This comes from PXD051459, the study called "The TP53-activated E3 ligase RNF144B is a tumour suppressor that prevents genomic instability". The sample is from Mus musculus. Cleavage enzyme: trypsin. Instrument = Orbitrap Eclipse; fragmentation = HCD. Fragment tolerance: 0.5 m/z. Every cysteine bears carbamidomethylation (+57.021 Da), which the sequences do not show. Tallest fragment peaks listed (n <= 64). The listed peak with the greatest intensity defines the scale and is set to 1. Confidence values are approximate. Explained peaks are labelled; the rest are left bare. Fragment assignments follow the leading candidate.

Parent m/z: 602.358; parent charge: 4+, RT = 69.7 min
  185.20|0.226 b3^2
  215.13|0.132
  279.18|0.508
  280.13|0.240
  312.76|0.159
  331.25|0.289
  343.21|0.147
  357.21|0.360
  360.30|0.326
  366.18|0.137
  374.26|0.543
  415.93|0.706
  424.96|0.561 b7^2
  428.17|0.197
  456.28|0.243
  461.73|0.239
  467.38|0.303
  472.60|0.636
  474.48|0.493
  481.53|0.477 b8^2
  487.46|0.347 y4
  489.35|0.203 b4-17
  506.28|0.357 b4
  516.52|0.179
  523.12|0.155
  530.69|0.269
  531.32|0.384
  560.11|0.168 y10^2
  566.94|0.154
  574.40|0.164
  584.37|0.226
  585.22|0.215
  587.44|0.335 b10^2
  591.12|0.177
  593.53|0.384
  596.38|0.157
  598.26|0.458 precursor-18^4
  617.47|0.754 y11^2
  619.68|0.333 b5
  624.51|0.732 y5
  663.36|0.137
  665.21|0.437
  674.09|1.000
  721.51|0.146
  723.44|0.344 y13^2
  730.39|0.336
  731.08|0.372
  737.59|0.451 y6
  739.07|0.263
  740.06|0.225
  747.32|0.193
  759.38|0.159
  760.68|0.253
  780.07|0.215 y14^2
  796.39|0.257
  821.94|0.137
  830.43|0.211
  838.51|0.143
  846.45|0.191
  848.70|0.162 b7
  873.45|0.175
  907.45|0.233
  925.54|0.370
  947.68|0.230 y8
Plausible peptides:
1) RLVHLQTLVLN(deam)GNPLLHAQLR	probable
2) RLVHLQTLVLNGN(deam)PLLHAQLR	outside chance
The fragments leave the site open.
Modified residues: deamidation on N11
Intensity explained: 32%
Cleavages seen: 11 of 20
From protein: Protein flightless-1 homolog (Flii, Q9JJ28)
Species: Mus musculus
Observed mass: 2405.403 Da
Residues the ladder does not order: R1-V3, Q6-T7, V9-L10, G12-N13, P14-L15, A18-R21